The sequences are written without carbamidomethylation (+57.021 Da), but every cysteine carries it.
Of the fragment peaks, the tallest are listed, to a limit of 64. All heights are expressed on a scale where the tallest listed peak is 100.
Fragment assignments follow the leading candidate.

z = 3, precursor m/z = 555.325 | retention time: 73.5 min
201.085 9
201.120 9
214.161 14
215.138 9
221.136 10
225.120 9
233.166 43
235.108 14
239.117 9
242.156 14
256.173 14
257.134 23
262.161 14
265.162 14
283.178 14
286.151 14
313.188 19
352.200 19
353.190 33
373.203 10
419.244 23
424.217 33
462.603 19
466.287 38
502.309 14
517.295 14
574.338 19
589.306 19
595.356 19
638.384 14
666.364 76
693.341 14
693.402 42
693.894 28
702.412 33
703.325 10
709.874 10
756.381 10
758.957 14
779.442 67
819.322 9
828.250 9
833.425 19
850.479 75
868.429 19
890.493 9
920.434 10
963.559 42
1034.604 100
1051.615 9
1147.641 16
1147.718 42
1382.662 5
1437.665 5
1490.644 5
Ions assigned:
y5 666.364
y6 779.442
y7 850.479
y8 963.559
y9 1034.604
y10++ 574.338
y11++ 638.384
y12++ 702.412
y13++ 758.957
y12-H2O++ 693.402
y12-NH3++ 693.894
b10-H2O 1051.615
a2 233.166
int(QLA) 313.188
Leading candidate: FLQQLALALAEKYR
Conf.: almost certain
Molecular formula: C78H126N20O20
Theoretical neutral mass: 1662.9457 Da
Intensity explained: 48%
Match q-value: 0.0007
Residues whose order the peaks leave open: A10-R14

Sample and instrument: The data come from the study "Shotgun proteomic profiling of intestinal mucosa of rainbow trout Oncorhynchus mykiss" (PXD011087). Species of origin: Oncorhynchus mykiss. The sample: material: posterior intestinal mucosa; treatment: Yersinia ruckeri biotype 1 (CSF007-82) bath exposure; time: 3 days post exposure; extract: FASP tryptic digest. Protease: trypsin. The mass spectrometer was TripleTOF 5600.